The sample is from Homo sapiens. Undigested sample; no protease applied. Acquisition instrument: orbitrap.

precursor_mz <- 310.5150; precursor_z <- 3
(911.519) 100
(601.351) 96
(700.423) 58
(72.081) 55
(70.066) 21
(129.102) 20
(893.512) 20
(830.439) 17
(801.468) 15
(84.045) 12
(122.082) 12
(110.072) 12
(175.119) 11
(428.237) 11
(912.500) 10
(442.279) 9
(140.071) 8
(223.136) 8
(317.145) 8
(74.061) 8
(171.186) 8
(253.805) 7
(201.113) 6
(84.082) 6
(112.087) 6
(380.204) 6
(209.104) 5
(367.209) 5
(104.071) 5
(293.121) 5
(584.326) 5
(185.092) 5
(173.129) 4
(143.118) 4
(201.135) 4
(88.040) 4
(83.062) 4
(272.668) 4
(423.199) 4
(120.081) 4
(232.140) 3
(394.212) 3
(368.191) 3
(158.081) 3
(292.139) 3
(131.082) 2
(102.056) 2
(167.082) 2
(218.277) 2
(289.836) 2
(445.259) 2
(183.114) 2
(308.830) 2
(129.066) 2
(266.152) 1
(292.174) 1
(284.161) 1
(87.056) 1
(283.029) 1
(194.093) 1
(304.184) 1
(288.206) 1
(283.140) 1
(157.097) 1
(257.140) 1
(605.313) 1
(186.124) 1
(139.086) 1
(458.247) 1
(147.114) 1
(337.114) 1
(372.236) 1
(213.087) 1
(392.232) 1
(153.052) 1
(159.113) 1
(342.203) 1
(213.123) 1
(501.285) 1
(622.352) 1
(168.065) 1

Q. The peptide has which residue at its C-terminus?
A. R, that is, arginine.

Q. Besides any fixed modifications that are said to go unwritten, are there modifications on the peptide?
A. No.

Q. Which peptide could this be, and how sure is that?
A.
1) QTVGVGRGR	confident, 99%

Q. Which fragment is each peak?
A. 175.119 is y1 | 232.140 is y2 | 445.259 is y4 | 223.136 is y4++ | 272.668 is y5++ | 601.351 is y6 | 700.423 is y7 | 801.468 is y8 | 428.237 is y4-NH3 | 584.326 is y6-NH3 | 342.203 is y7-NH3++ | 392.232 is y8-H2O++ | 213.087 is b2-NH3 | 368.191 is b4-H2O | 129.102 is int. VG-CO | 157.097 is int. VG | 72.081 is immonium V | 74.061 is immonium T | 84.045 is immonium Q-NH3 | 112.087 is immonium R-NH3

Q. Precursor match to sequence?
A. With a calculated m/z of 310.5140, the error comes to +3.1 ppm.

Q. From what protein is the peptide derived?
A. Sorting nexin-3 (SNX3, O60493), residues 37 to 45.

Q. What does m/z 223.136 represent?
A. m/z 223.136 represents y4++, namely the last 4 residues (GRGR), charge 2+.